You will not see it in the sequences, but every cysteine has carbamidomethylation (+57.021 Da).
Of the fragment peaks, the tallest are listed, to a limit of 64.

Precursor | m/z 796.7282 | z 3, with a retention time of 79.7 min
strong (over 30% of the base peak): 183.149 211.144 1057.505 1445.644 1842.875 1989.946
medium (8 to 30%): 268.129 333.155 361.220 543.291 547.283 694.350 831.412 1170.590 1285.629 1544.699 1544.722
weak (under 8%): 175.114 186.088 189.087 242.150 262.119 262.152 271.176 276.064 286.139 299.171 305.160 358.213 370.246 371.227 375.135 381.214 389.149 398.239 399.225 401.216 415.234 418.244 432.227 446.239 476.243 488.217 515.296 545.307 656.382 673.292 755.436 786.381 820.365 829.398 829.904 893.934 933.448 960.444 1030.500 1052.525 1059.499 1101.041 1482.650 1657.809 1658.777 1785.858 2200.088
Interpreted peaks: 262.152: y2+; 361.220: y3+; 476.243: y4+; 547.283: y5+; 694.350: y6+; 831.412: y7+; 960.444: y8+; 1057.505: y9+; 1170.590: y10+; 1285.629: y11+; 1445.644: y12+; 1544.722: y13+; 1657.809: y14+; 829.398: y14++; 1785.858: y16+; 1842.875: y17+; 1989.946: y18+; 2200.088: y20+; 189.087: b2+; 286.139: b3+; 399.225: b4+; 268.129: b3-H2O+; 381.214: b4-H2O+; 371.227: a4+; 183.149: int. PL-CO; 186.088: int. GGA; 211.144: int. PL; 242.150: int. GAI; 262.119: int. FGG; 276.064: int. CD; 299.171: int. GGAI; 333.155: int. FGGA; 358.213: int. PLF; 375.135: int. VCD; 389.149: int. CDL; 415.234: int. PLFG; 488.217: int. IVCD; 543.291: int. PLFGGA
Proposed peptide: STPLFGGAIVCDLPEHFADVSR
Certainty: almost certain, 99%
Formula: C106H162N28O33S | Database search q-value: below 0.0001 | Protein match: Ran guanine nucleotide release factor (SMACR_05916, A0A8S8ZTW3) | Protein positions: 6-27 | Protein's organism: Sordaria macrospora | Measured neutral mass: 2387.163 Da | Residues the ladder does not order: S1-T2, G7-A8, S21-R22

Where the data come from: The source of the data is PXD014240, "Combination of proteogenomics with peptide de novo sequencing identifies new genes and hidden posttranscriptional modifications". Taxonomy: Sordaria macrospora. Proteogenomics study refining the genome annotation of the model fungus Sordaria macrospora by combining database searches, six-frame translation and de novo peptide sequencing. Wild-type mycelium was grown in different media (BMM, CM, SWG) and for different times (2 to 7 days) to cover developmental and physiological states, including detection of A-to-I RNA editing events. Recorded for this sample: strain: R19027 (wild type); genotype: wild type; genome: PRJNA391581; material: mycelium; time: 7 days; medium: BMM liquid medium; method: trypsin digestion, pH 8. Proteins were cut into peptides with trypsin.